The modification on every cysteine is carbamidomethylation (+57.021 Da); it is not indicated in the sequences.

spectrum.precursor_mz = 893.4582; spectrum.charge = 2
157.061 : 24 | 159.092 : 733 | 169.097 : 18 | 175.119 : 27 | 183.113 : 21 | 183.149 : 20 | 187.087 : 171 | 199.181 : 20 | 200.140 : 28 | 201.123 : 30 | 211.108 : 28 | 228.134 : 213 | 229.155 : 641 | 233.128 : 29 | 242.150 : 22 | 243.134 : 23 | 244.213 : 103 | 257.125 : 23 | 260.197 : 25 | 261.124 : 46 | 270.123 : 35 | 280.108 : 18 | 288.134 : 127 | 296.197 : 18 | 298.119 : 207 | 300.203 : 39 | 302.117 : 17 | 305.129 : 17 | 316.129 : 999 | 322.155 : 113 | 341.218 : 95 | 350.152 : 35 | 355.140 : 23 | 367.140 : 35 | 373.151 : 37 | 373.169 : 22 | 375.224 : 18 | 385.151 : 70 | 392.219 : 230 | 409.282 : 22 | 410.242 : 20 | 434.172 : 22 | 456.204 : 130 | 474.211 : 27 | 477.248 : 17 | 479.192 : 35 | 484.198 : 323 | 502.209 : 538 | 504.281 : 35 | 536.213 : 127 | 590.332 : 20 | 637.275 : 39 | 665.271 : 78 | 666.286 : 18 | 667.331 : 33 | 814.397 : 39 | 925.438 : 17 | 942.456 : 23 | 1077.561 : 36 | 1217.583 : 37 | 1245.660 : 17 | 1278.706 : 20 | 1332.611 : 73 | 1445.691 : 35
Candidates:
- LNLLDFQQFYEDIK: fairly confident, 90%
Molecular formula: C84H124N18O25; Calculated mass: 1784.8985 Da; Error: +1.9 ppm; Backbone bonds with an ion: 9 of 13; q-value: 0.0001; Protein: Dedicator of cytokinesis protein (EHI_120630, C4M8X4); Location: 88-101; Species: Entamoeba histolytica; Neutral mass: 1784.902 Da
Peaks accounted for:
260.197	y(2)
375.224	y(3)
667.331	y(5)
814.397	y(6)
942.456	y(7)
1217.583	y(9)
1332.611	y(10)
1445.691	y(11)
228.134	b(2)
341.218	b(3)
925.438	y(7)-NH3
211.108	b(2)-NH3
200.140	a(2)

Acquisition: organism=Entamoeba histolytica HM-1:IMSS. Sample conditions: strain: HM-1:IMSS; material: trophozoites; genotype: empty vector (pEhEx-HA mock); treatment: DSP crosslinking; medium: BIS medium; extract: anti-HA co-immunoprecipitation eluate. Digested with trypsin. The mass spectrometer was Orbitrap Fusion Lumos.